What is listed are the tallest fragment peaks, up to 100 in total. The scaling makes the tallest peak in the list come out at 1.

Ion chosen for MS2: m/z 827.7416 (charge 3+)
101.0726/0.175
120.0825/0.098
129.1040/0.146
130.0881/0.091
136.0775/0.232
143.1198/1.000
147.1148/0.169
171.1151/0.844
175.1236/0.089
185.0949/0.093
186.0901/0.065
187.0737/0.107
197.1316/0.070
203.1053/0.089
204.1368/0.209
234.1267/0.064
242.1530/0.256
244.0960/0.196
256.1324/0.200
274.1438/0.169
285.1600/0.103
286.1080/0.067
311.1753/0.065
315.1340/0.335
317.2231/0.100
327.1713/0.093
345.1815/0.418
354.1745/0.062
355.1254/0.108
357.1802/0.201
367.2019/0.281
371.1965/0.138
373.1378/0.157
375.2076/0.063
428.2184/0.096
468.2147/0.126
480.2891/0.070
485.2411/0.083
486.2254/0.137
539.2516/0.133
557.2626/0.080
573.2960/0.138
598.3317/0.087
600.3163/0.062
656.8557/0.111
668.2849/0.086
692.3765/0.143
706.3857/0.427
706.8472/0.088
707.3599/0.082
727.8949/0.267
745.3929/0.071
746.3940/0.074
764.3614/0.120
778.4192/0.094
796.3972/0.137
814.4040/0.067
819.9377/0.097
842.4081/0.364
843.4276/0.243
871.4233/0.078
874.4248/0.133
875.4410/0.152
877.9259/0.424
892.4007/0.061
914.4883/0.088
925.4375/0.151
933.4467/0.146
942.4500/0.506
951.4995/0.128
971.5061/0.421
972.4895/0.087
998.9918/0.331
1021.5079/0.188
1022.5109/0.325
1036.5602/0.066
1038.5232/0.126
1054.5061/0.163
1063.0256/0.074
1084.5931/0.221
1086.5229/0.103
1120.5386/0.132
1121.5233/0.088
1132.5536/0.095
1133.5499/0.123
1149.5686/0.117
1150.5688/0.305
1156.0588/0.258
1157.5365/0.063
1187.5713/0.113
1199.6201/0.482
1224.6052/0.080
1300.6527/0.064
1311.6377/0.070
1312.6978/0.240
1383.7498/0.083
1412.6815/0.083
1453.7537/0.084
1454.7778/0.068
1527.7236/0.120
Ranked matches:
#1 AVADQLEAGVDTSWLEKEGDGYK - near certain
Modifications: none
Formula: C108H165N27O40
Calculated mass: 2480.1707 Da
Precursor mass error: +13.0 ppm
Share of listed intensity explained: 50%
Bonds covered: 18 of 22
Protein: Osmoprotectant ABC transporter substrate-binding protein (RAK27_17100, A0AAW9JYI0)
Observed mass: 2480.203 Da
What each peak is:
mz,ion
147.1148,y1 +K
367.2019,y3 +GY
539.2516,y5 +GD
796.3972,y7 +KE
925.4375,y8 +E
1038.5232,y9 +L
1224.6052,y10 +W
1311.6377,y11 +S
1412.6815,y12 +T
706.8472,y12 2+
1527.7236,y13 +D
764.3614,y13 2+
842.4081,y15 2+ +GV
877.9259,y16 2+ +A
942.4500,y17 2+ +E
998.9918,y18 2+ +L
1063.0256,y19 2+ +Q
1120.5386,y20 2+ +D
1156.0588,y21 2+ +A
171.1151,b2 +AV
242.1530,b3 +A
357.1802,b4 +D
485.2411,b5 +Q
598.3317,b6 +L
1086.5229,b21 2+
129.1040,y1-H2O
130.0881,y1-NH3
933.4467,y17-H2O 2+
1054.5061,y19-NH3 2+
468.2147,b5-NH3
143.1198,a2
187.0737,int(AD)
244.0960,int(DQ)
315.1340,int(ADQ)
371.1965,int(QLE)
428.2184,int(ADQL)
486.2254,int(DQLE)
101.0726,imm. Q
136.0775,imm. Y

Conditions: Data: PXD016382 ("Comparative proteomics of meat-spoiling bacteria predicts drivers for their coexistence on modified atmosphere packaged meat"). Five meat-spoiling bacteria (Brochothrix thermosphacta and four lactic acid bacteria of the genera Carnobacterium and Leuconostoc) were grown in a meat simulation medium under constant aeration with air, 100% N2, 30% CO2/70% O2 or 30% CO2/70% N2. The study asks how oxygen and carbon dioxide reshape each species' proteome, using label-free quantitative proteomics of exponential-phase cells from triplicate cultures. Sample details: material: bacterial cells; medium: meat simulation medium; time: exponential growth phase. Protease: trypsin. Instrument = Q Exactive HF-X; fragmentation = HCD.